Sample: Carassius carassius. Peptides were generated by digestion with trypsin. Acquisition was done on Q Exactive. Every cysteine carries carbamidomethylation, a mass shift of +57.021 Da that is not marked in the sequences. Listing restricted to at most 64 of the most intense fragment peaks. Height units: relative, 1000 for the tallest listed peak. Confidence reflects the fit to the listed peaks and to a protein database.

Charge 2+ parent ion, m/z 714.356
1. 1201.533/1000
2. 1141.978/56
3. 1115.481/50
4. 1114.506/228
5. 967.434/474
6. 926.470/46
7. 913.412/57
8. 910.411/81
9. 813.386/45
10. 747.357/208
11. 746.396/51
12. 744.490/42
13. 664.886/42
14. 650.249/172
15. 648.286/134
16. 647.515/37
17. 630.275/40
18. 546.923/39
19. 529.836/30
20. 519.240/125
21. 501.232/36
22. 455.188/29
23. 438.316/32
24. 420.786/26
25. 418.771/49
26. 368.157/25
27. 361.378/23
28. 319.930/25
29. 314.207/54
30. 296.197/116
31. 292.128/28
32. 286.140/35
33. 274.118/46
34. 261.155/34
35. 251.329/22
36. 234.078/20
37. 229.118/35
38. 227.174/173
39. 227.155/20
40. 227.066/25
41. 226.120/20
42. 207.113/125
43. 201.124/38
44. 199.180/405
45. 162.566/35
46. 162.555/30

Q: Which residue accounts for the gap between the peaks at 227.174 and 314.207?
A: Here the gap is 87.033, a match for serine (S) with its residue mass of 87.032.

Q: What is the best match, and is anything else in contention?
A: LLSFGYVEEENK (very strong)

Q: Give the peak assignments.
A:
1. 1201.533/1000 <y10>
2. 1141.978/56 <?>
3. 1115.481/50 <?>
4. 1114.506/228 <y9>
5. 967.434/474 <y8>
6. 926.470/46 <?>
7. 913.412/57 <?>
8. 910.411/81 <y7>
9. 813.386/45 <?>
10. 747.357/208 <y6>
11. 746.396/51 <?>
12. 744.490/42 <?>
13. 664.886/42 <?>
14. 650.249/172 <?>
15. 648.286/134 <y5>
16. 647.515/37 <?>
17. 630.275/40 <y5-H2O>
18. 546.923/39 <?>
19. 529.836/30 <?>
20. 519.240/125 <y4>
21. 501.232/36 <y4-H2O>
22. 455.188/29 <?>
23. 438.316/32 <?>
24. 420.786/26 <?>
25. 418.771/49 <?>
26. 368.157/25 <?>
27. 361.378/23 <?>
28. 319.930/25 <?>
29. 314.207/54 <b3>
30. 296.197/116 <b3-H2O>
31. 292.128/28 <int. SFG>
32. 286.140/35 <?>
33. 274.118/46 <int. SFG-H2O>
34. 261.155/34 <y2>
35. 251.329/22 <?>
36. 234.078/20 <?>
37. 229.118/35 <int. VE>
38. 227.174/173 <b2>
39. 227.155/20 <?>
40. 227.066/25 <?>
41. 226.120/20 <?>
42. 207.113/125 <?>
43. 201.124/38 <int. LS>
44. 199.180/405 <a2>
45. 162.566/35 <?>
46. 162.555/30 <?>

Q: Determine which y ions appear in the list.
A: y2, y4, y5, y6, y7, y8, y9 and y10.